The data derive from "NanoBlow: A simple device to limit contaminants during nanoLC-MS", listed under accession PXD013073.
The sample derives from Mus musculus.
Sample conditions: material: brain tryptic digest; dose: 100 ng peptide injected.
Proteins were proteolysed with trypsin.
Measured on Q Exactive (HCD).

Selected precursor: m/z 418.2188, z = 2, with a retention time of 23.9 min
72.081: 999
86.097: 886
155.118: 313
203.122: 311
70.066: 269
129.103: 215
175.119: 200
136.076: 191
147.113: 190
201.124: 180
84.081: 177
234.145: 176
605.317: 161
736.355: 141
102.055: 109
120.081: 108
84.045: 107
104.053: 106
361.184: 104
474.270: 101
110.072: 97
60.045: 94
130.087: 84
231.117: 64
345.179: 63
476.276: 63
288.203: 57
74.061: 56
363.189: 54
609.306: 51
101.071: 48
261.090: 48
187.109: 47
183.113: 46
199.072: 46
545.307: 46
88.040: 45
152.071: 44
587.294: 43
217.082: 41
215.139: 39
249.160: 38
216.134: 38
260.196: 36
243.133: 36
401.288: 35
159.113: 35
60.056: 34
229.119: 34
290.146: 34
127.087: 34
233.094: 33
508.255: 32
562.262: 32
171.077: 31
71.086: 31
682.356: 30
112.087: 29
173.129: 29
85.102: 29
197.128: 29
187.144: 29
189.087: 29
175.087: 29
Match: VMELESK, probability 0.99
Mods: none | Molecular formula: C35H62N8O13S | Theoretical neutral mass: 834.4157 Da | Precursor mass error: +8.8 ppm | Bond coverage: 6 of 6 | Protein match: Platelet-activating factor acetylhydrolase IB subunit beta (Pafah1b1, P63005) | Position in protein: 65-71
Matched peaks:
72.081: 999 "imm V"
86.097: 886 "imm L/I"
155.118: 313 "?"
203.122: 311 "a2"
70.066: 269 "?"
129.103: 215 "y1-H2O"
175.119: 200 "?"
136.076: 191 "?"
147.113: 190 "y1"
201.124: 180 "?"
84.081: 177 "imm K-NH3"
234.145: 176 "y2"
605.317: 161 "y5"
736.355: 141 "y6"
102.055: 109 "imm E"
120.081: 108 "?"
84.045: 107 "imm E-H2O"
104.053: 106 "imm M"
361.184: 104 "?"
474.270: 101 "?"
110.072: 97 "?"
60.045: 94 "imm S"
130.087: 84 "y1-NH3"
231.117: 64 "b2"
345.179: 63 "y3-H2O"
476.276: 63 "y4"
288.203: 57 "?"
74.061: 56 "?"
363.189: 54 "y3"
609.306: 51 "?"
101.071: 48 "?"
261.090: 48 "ME internal"
187.109: 47 "?"
183.113: 46 "?"
199.072: 46 "ES-H2O internal"
545.307: 46 "?"
88.040: 45 "?"
152.071: 44 "?"
587.294: 43 "?"
217.082: 41 "ES internal"
215.139: 39 "EL-CO internal"
249.160: 38 "?"
216.134: 38 "y2-H2O"
260.196: 36 "?"
243.133: 36 "EL internal"
401.288: 35 "?"
159.113: 35 "?"
60.056: 34 "?"
229.119: 34 "?"
290.146: 34 "?"
127.087: 34 "?"
233.094: 33 "?"
508.255: 32 "?"
562.262: 32 "?"
171.077: 31 "?"
71.086: 31 "?"
682.356: 30 "?"
112.087: 29 "?"
173.129: 29 "?"
85.102: 29 "?"
197.128: 29 "?"
187.144: 29 "?"
189.087: 29 "ES-CO internal"
175.087: 29 "?"